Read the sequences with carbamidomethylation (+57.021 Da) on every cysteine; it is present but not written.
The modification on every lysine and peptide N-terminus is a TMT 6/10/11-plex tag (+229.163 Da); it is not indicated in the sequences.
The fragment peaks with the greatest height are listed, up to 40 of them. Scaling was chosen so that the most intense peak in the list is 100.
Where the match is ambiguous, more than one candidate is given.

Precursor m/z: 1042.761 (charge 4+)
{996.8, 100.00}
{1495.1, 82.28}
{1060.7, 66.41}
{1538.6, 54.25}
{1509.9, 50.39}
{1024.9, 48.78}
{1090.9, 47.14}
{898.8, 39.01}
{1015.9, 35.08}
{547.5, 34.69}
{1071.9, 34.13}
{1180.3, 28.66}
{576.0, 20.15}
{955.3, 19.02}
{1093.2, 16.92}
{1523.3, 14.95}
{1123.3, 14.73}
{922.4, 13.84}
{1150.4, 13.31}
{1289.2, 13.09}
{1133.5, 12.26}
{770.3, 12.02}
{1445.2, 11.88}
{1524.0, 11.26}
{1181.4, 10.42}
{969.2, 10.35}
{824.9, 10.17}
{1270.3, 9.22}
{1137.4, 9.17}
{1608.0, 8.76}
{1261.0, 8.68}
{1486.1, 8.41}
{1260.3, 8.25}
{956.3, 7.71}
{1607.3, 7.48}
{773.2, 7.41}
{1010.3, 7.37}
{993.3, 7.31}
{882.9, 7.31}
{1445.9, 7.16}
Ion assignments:
| m/z | ion |
|---|---|
| 547.5 | y11^2 |
| 576.0 | y12^2 |
| 770.3 | b6 |
| 824.9 | y18^2 |
| 882.9 | y19^2 |
| 955.3 | b8 |
| 956.3 | b8 M+1 |
| 996.8 | y29^3 |
| 1015.9 | y30^3 or y22-18^2 |
| 1024.9 | y22^2 |
| 1060.7 | b18^2 |
| 1071.9 | y32^3 |
| 1090.9 | y33^3 |
| 1093.2 | y11 |
| 1123.3 | b10 |
| 1133.5 | y34^3 or y12-17 |
| 1150.4 | y12 |
| 1180.3 | b11 |
| 1181.4 | b11 M+1 |
| 1261.0 | b22^2 |
| 1289.2 | b23^2 |
| 1445.2 | b27^2 |
| 1445.9 | y28^2 |
| 1486.1 | y29-17^2 or y29-18^2 |
| 1495.1 | y29^2 |
| 1509.9 | b28^2 |
| 1523.3 | y30^2 |
| 1538.6 | b29^2 |
| 1607.3 | y32^2 |
Match: AGEP(ox)GLQGPAGPP(ox)GEKGEP(ox)GDDGPSGAEGPP(ox)GPQGLAGQR
Reliability: doubtful, 30%
Not ruled out: none in contention
Precursor neutral mass: 4167.015 Da

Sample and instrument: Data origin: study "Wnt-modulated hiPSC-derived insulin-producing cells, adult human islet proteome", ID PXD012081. The sample was prepared from Homo sapiens. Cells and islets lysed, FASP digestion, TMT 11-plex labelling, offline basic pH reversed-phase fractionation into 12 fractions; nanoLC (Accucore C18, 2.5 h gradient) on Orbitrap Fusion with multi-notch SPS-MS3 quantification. Enzyme used for proteolysis: trypsin. Which instrument and fragmentation? Orbitrap Fusion and CID. Fragment masses are of low resolution, good to about 0.5 m/z.